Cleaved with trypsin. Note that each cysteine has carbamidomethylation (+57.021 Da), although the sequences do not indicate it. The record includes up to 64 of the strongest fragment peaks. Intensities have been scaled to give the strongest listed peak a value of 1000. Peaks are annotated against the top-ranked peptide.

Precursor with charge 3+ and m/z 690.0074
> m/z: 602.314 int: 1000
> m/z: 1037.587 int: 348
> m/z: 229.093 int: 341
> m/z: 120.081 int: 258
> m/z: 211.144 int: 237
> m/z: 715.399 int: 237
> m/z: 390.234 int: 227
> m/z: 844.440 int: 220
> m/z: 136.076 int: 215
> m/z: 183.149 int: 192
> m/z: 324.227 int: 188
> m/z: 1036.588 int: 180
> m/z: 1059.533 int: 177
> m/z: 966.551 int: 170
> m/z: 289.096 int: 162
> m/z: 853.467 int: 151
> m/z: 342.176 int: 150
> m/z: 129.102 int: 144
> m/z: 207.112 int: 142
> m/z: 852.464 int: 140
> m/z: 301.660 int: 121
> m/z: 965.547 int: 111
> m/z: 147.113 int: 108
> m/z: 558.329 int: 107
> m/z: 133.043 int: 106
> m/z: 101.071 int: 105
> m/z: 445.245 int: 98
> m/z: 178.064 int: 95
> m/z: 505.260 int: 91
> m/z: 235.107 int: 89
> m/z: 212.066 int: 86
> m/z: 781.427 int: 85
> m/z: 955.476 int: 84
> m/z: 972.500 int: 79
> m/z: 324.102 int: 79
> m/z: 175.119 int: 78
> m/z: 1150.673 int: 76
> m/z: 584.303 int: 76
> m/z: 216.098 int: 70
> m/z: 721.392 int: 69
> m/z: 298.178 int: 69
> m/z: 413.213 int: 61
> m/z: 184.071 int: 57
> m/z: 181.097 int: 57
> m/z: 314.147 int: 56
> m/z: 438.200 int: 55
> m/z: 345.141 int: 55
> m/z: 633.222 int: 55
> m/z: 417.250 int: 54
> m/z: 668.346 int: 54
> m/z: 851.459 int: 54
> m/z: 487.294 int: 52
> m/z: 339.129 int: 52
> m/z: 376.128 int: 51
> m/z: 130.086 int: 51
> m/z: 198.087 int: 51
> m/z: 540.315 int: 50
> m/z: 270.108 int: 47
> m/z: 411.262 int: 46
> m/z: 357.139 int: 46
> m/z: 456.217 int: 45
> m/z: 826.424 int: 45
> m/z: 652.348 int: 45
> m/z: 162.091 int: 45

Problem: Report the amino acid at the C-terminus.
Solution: Lysine, K.

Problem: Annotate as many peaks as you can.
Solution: y6 at 602.314; immonium F at 120.081; internal PL at 211.144; y7 at 715.399; y4 at 390.234; y8 at 844.440; immonium Y at 136.076; internal PL-CO at 183.149; internal PLL at 324.227; y10 at 1059.533; internal CQ at 289.096; y1-H2O at 129.102; a2 at 207.112; y6²⁺ at 301.660; y1 at 147.113; b5 at 558.329; immonium C(cam) at 133.043; immonium Q at 101.071; b4 at 445.245; y5 at 505.260; b2 at 235.107; y9-NH3 at 955.476; y9 at 972.500; internal YC at 324.102; y6-H2O at 584.303; internal QS at 216.098; b6 at 721.392; internal SPL at 298.178; b3-H2O at 314.147; internal SQE at 345.141; a4 at 417.250; internal PLLY at 487.294; internal CQS at 376.128; y1-NH3 at 130.086; internal QS-H2O at 198.087; b5-H2O at 540.315; internal PN(+0.98)G at 270.108; internal SPLL at 411.262; internal PN(+0.98)GS at 357.139; y8-H2O at 826.424

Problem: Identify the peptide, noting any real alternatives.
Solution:
#1 FSPLLYCQSQELPN(+0.98)GSVK [high, 99%]

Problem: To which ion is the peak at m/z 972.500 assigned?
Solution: The signal at m/z 972.500 corresponds to y9, namely the last 9 residues (QELPNGSVK), charge 1+.

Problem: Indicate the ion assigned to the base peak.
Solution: The ion y6 accounts for m/z 602.314: the last 6 residues (PNGSVK), charge 1+.

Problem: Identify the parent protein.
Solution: Na(+)/H(+) exchange regulatory cofactor NHE-RF3 (Pdzk1, Q9JIL4), residues 333 to 350.

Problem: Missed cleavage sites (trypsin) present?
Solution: No site was missed.